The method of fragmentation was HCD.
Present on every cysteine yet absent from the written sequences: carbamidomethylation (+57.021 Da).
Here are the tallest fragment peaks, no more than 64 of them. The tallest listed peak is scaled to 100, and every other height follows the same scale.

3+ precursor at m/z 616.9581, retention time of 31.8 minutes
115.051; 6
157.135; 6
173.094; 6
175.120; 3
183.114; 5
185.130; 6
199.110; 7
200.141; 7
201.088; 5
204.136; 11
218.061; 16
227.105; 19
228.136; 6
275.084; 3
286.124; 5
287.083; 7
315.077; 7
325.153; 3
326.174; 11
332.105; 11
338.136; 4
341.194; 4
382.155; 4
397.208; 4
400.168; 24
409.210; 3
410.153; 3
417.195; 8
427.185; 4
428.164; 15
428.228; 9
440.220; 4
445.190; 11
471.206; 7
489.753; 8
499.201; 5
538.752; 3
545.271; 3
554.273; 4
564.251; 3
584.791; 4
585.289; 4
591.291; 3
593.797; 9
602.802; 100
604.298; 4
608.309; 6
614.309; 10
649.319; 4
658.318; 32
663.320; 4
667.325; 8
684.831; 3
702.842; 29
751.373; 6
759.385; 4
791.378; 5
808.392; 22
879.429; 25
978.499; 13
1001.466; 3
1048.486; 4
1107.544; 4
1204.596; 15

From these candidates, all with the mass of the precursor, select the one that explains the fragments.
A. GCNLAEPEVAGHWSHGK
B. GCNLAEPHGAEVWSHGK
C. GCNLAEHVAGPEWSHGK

A. b and y ions matched to peaks: 20 for A, 14 for B and 12 for C.

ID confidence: high, 99%
Explained peaks:
ion	m/z
y2+	204.136
y3+	341.194
y4+	428.228
y5+	614.309
y6+	751.373
y7+	808.392
y8+	879.429
y8++	440.220
y9+	978.499
y9++	489.753
y10+	1107.544
y10++	554.273
y11+	1204.596
y11++	602.802
y12++	667.325
y13++	702.842
y14++	759.385
b2+	218.061
b3+	332.105
b4+	445.190
y10-H2O++	545.271
y11-H2O++	593.797
y12-H2O++	658.318
b3-NH3+	315.077
b4-NH3+	428.164
b5-NH3+	499.201
a4+	417.195
int. LA-CO	157.135
int. AE-CO	173.094
int. LA	185.130
int. EP-CO	199.110
int. NL-CO	200.141
int. AE	201.088
int. EP	227.105
int. NL	228.136
int. CN	275.084
int. PEV	326.174
int. AEPE	427.185
int. PEVAGH	591.291